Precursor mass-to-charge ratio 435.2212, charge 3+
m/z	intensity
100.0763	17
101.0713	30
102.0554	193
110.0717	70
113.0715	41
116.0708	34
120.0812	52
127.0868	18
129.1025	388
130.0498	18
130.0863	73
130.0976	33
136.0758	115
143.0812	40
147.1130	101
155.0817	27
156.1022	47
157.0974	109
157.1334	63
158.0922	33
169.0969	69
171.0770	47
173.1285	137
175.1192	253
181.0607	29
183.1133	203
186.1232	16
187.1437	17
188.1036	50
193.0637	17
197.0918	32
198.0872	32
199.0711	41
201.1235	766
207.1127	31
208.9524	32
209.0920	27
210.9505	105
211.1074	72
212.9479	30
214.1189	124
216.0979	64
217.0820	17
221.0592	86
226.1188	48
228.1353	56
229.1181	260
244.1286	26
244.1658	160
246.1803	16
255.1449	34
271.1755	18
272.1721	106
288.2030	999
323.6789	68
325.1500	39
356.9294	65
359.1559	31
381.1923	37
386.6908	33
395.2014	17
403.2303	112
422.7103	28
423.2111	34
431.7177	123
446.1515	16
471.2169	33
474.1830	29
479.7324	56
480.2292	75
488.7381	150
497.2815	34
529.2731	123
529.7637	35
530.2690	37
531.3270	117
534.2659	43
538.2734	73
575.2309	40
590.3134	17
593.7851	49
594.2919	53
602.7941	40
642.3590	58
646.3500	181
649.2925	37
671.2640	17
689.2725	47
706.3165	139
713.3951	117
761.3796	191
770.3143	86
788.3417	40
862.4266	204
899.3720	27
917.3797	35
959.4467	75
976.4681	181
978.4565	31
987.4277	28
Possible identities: {"VEVNTDDKDLR": "99%"}
Calculated mass: 1302.6416 Da
Mass error: +0.2 ppm
Explained intensity: 57%
Cleavages seen: 10 of 10
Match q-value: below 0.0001
Precursor neutral mass: 1302.642 Da
Matched peaks:
- y1+, 175.1192
- y2+, 288.2030
- y3+, 403.2303
- y4+, 531.3270
- y5+, 646.3500
- y5++, 323.6789
- y6+, 761.3796
- y6++, 381.1923
- y7+, 862.4266
- y7++, 431.7177
- y8+, 976.4681
- y8++, 488.7381
- y9++, 538.2734
- y10++, 602.7941
- b2+, 229.1181
- y1-NH3+, 158.0922
- y2-NH3+, 271.1755
- y7-H2O++, 422.7103
- y8-NH3+, 959.4467
- y8-H2O++, 479.7324
- y8-NH3++, 480.2292
- y9-NH3++, 529.7637
- y10-H2O++, 593.7851
- b2-H2O+, 211.1074
- a2+, 201.1235
- int VN-CO, 186.1232
- int NT-CO, 188.1036
- int NT-H2O, 198.0872
- int TD-H2O, 199.0711
- int VN, 214.1189
- int NT, 216.0979
- int TD, 217.0820
- int DK, 244.1286
- int DDK, 359.1559
- int NTDD, 446.1515
- int DDKD, 474.1830
- imm. E, 102.0554
- y9-NH3++ isotope, 530.2690
- y10-H2O++ isotope, 594.2919

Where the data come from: The sample originates from Drosophila melanogaster. Proteolytic enzyme: trypsin. Precursors were fragmented using HCD; instrument: Q Exactive.